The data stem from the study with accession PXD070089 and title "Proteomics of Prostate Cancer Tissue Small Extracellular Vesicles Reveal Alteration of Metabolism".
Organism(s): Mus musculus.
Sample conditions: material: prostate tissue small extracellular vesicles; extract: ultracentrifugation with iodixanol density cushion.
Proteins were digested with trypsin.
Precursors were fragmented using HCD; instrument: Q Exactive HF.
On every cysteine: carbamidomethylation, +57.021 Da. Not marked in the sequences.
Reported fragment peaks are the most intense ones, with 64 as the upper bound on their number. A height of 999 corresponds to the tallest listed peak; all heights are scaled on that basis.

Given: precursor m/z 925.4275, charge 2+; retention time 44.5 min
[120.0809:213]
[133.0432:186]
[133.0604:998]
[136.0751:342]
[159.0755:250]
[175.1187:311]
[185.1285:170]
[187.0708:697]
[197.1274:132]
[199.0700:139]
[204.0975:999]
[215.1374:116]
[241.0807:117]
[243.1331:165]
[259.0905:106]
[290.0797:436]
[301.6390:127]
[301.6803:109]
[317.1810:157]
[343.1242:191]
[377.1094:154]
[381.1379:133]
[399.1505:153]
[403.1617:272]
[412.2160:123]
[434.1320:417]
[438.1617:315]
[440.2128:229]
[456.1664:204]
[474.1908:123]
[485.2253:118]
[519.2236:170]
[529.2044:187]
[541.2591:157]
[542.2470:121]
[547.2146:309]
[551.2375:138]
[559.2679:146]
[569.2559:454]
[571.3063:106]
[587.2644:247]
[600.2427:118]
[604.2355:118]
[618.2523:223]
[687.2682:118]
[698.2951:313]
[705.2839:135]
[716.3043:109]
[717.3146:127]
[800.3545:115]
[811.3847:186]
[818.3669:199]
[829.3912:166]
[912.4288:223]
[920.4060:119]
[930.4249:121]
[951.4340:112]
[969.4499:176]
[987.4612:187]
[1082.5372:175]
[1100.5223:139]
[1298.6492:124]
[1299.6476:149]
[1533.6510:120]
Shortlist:
1. EEGTGIELTGIGSCEIAN | confident, 99%
Molecular formula: C75H124N20O32S | Calculated monoisotopic mass: 1848.8411 Da | Precursor mass error: -0.4 ppm | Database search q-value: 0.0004 | From protein: Pregnancy zone protein (Pzp, Q61838) | Species: Mus musculus | Neutral mass: 1848.840 Da
Peak annotations: 204.0975 -> y2, 133.0604 -> y1, 187.0708 -> y2-NH3, 569.2559 -> b6-H2O, 290.0797 -> int. CE, 434.1320 -> int. GSCE, 698.2951 -> b7-H2O, 403.1617 -> int. CEI, 159.0755 -> int. GT, 587.2644 -> b6, 912.4288 -> b9-H2O, 456.1664 -> b5-H2O, 987.4612 -> b10, 811.3847 -> b8-H2O, 133.0432 -> immonium C(cam), 969.4499 -> b10-H2O, 1082.5372 -> b11-H2O, 185.1285 -> int. IA, 829.3912 -> b8, 243.1331 -> int. IE, 317.1810 -> y3, 377.1094 -> int. SCE, 399.1505 -> b4-H2O, 559.2679 -> a6, 197.1274 -> int. LT-H2O, 474.1908 -> b5, 930.4249 -> b9, 1533.6510 -> b15, 920.4060 -> y9, 241.0807 -> b2-H2O, 215.1374 -> int. LT, 716.3043 -> b7, 259.0905 -> b2